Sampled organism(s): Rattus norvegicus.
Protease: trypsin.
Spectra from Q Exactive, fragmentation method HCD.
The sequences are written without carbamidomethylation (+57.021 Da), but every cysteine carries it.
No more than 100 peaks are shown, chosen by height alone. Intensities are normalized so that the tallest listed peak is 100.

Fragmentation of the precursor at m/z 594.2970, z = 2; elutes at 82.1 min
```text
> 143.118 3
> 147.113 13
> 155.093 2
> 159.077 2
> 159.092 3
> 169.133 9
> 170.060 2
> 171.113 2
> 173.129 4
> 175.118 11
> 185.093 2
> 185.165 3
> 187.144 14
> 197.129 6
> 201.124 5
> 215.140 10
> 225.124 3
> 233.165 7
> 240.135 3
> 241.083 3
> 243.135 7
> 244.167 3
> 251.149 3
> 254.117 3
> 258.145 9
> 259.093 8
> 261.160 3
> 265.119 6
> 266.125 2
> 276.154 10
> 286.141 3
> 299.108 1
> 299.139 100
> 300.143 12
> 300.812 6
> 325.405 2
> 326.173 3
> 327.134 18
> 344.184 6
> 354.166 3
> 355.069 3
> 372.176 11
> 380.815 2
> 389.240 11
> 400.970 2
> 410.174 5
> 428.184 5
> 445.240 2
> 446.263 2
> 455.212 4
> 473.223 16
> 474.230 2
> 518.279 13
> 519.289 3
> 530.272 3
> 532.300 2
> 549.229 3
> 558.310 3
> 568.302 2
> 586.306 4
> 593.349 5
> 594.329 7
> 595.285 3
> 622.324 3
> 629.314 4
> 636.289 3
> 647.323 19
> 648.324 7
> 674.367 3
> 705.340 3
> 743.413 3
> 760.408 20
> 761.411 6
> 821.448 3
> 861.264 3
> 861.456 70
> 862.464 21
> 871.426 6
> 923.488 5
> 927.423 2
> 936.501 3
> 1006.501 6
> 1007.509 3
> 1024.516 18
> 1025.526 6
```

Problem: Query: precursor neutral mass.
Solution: Taking the proton mass 1.00728 off the m/z and then multiplying by 2 gives 1186.579 Da.

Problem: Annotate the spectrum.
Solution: 147.113: y1; 187.144: int(TL-CO); 197.129: int(TL-H2O); 215.140: int(TL); 225.124: int(LE-H2O); 241.083: int(EE-H2O); 243.135: int(LE); 258.145: y2-H2O; 259.093: int(EE); 265.119: int(YT); 266.125: int(YT) iso1; 276.154: y2; 299.139: a2; 300.143: a2 iso1; 326.173: int(TLE-H2O); 327.134: b2; 344.184: int(TLE); 354.166: int(LEE-H2O); 372.176: int(LEE); 389.240: y3; 410.174: b3-H2O; 428.184: b3; 473.223: int(TLEE); 474.230: int(TLEE) iso1; 518.279: y4; 629.314: y5-H2O; 647.323: y5; 648.324: y5 iso1; 760.408: y6; 761.411: y6 iso1; 861.456: y7; 862.464: y7 iso1; 1006.501: y8-H2O; 1007.509: y8-H2O iso1; 1024.516: y8; 1025.526: y8 iso1

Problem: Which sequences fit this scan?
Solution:
1) YYTLEEIQ[+0.9840]K: 99%

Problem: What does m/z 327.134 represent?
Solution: m/z 327.134 corresponds to b2, i.e. the first 2 residues (YY), charge 1+.

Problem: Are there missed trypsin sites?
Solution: None were missed.